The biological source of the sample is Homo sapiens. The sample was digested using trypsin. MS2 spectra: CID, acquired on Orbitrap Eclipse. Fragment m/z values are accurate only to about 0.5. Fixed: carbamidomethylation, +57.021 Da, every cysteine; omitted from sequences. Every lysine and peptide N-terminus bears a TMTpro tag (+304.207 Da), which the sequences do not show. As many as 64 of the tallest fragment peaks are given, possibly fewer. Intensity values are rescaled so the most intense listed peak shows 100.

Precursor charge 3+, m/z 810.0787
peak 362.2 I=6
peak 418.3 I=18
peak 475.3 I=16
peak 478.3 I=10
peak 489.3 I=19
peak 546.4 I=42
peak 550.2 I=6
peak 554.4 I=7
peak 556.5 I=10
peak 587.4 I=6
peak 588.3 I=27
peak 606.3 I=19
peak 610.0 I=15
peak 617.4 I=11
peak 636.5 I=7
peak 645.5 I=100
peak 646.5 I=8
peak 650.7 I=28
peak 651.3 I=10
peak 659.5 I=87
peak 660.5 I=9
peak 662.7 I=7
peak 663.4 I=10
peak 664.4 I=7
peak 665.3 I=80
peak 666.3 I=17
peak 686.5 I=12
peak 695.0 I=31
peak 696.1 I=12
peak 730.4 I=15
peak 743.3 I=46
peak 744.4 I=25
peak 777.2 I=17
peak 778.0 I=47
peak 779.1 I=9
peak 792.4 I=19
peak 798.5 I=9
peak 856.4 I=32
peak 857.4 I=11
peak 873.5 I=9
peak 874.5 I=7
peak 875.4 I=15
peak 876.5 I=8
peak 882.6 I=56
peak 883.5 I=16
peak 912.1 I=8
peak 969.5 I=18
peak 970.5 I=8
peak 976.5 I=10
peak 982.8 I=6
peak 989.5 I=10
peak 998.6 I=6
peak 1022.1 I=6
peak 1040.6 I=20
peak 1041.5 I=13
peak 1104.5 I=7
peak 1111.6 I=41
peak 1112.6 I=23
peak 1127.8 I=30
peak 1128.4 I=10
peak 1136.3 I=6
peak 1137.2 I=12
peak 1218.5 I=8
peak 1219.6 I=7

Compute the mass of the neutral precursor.
With 1.00728 as the proton mass, (m/z − 1.00728) × 3 = 2427.214 Da.

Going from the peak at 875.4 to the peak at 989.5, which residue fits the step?
The gap is 114.1, which matches asparagine (N), residue mass 114.0.

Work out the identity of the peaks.
m/z 478.3: y4
m/z 606.3: y5
m/z 743.3: y6
m/z 856.4: y7
m/z 969.5: y8
m/z 1040.6: y9
m/z 1111.6: y10
m/z 662.7: y12(2+)
m/z 882.6: y16(2+)
m/z 550.2: b2
m/z 665.3: b3
m/z 875.4: b5
m/z 989.5: b6
m/z 1104.5: b7
m/z 1218.5: b8
m/z 659.5: b9(2+)
m/z 695.0: b10(2+)
m/z 730.4: b11(2+)
m/z 912.1: b14(2+)
m/z 1127.8: b18(2+)
m/z 873.5: y16-H2O(2+)
m/z 556.5: y10(2+) or y15(3+)
m/z 666.3: b3 iso1
m/z 744.4: y6 iso1
m/z 876.5: b5 iso1
m/z 970.5: y8 iso1
m/z 1041.5: y9 iso1
m/z 1112.6: y10 iso1
m/z 1219.6: b8 iso1

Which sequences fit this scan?
NMDPLNDNVAALLHQSTDR
Est. probability: 0.99
Other possibilities: none

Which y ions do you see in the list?
y4, y5, y6, y7, y8, y9, y10, y12 and y16.

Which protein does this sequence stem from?
Myosin-14 (MYH14, Q7Z406), residues 614 to 632.

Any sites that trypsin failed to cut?
Zero missed sites.